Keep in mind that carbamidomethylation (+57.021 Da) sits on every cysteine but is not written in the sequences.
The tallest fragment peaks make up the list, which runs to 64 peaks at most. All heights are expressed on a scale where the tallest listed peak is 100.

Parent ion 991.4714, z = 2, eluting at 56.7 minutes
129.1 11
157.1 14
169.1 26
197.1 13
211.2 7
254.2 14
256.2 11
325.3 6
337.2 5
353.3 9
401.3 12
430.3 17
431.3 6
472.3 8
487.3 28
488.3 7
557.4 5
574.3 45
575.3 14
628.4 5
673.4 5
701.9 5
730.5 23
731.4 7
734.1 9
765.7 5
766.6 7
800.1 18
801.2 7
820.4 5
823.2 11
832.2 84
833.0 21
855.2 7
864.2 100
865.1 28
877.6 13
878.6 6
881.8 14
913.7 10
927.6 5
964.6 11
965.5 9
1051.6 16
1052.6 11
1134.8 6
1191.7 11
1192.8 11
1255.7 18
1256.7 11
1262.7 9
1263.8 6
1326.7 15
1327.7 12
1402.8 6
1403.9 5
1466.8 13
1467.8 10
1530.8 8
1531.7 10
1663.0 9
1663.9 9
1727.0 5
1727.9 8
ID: GVVPVGM[Oxidation]AGM[Oxidation]SSFGVSGPGEK - high
Mods: oxidation on M7 and oxidation on M10; Theoretical neutral mass: 1980.9285 Da; Intensity explained: 53%; Backbone bonds with an ion: 14 of 20; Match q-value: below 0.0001; Precursor neutral mass: 1980.928 Da; Order not fixed by the main ion series: G1-V2, G6-M7, G9-M10, P18-K21
Assigned peaks:
y4	430.3
y5	487.3
y6	574.3
y7	673.4
y8	730.5
y9	877.6
y10	964.6
y11	1051.6
y13	1255.7
y14	1326.7
y16	1530.8
y18	1727.0
y18^2	864.2
y19^2	913.7
b2	157.1
b3	256.2
b4	353.3
y6-17	557.4
y18-18^2	855.2
b9-18	766.6
a4	325.3
a2 or y1-18	129.1
y4 13C	431.3
y5 13C	488.3
y6 13C	575.3
y8 13C	731.4
y9 13C	878.6
y10 13C	965.5
y11 13C	1052.6
y13 13C	1256.7
y14 13C	1327.7

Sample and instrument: Organism of origin: Toxoplasma gondii. Proteolysis was carried out with trypsin. Spectra from Orbitrap Eclipse. Fragment masses are of low resolution, good to about 0.5 m/z.